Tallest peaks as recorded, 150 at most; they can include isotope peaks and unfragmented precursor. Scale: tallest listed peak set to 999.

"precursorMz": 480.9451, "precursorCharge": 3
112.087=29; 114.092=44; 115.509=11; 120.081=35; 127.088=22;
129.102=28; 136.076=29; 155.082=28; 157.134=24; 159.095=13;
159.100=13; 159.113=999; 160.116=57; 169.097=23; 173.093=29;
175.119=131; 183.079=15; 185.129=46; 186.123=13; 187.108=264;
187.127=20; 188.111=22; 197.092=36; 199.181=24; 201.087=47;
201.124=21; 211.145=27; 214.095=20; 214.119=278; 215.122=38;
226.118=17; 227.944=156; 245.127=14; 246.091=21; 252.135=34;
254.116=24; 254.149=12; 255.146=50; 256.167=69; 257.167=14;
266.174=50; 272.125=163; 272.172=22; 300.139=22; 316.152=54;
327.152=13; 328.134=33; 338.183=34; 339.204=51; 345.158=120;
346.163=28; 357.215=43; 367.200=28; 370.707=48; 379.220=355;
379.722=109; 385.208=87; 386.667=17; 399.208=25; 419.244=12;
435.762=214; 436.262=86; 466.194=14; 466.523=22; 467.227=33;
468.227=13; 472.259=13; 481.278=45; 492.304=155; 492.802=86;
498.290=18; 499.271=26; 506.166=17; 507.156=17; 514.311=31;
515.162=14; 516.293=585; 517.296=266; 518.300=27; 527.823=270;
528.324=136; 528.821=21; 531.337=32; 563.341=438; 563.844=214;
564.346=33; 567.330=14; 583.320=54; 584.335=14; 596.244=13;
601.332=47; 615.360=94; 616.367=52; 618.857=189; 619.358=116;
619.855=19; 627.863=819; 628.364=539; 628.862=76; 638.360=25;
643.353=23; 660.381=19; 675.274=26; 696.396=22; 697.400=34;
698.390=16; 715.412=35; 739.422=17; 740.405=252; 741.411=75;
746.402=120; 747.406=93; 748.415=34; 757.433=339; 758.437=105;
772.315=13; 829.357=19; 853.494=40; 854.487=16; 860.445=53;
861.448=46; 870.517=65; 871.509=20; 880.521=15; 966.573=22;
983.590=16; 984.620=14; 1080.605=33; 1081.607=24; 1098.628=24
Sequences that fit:
1. SVEAALLPESLRR: almost certain
PTMs: none | Elemental formula: C62H109N19O20 | Calculated monoisotopic mass: 1439.8096 Da | Precursor mass error: +2.7 ppm | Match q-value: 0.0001 | Observed mass: 1439.813 Da | Order taken from the database: S1-V2, S10-R12
Explained peaks:
y1 175.119
y4 531.337
y4^2 266.174
y5 660.381
y6 757.433
y6^2 379.220
y7 870.517
y7^2 435.762
y8^2 492.304
y9^2 527.823
y10^2 563.341
y11^2 627.863
b2 187.108
b3 316.152
y4-NH3 514.311
y4-H2O^2 257.167
y5-NH3 643.353
y6-H2O 739.422
y6-NH3 740.405
y6-NH3^2 370.707
y7-NH3 853.494
y8-NH3 966.573
y11-H2O^2 618.857
b2-H2O 169.097
a2 159.113
int AL-CO 157.134
int EA-CO 173.093
int AL 185.129
int EA 201.087
int SL 201.124
int LP 211.145
int EAA-H2O 254.116
int AAL 256.167
int EAA 272.125
int EAAL 385.208
int PESLR 583.320
immonium R-NH3 112.087
a2 isotope 160.116
b2 isotope 188.111
y6^2 isotope 379.722
y7^2 isotope 436.262
y8^2 isotope 492.802
y9^2 isotope 528.324
y9^2 2nd isotope 528.821
y10^2 isotope 563.844
y10^2 2nd isotope 564.346
y11-H2O^2 isotope 619.358
y11-H2O^2 2nd isotope 619.855
y11^2 isotope 628.364
y11^2 2nd isotope 628.862
y6-NH3 isotope 741.411
y6 isotope 758.437

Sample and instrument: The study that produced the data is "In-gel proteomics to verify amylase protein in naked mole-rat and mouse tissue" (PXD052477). Organisms in this study: Mus musculus and Heterocephalus glaber. Proteolysis: trypsin. Fragmentation by HCD; spectra measured on Orbitrap Exploris 480.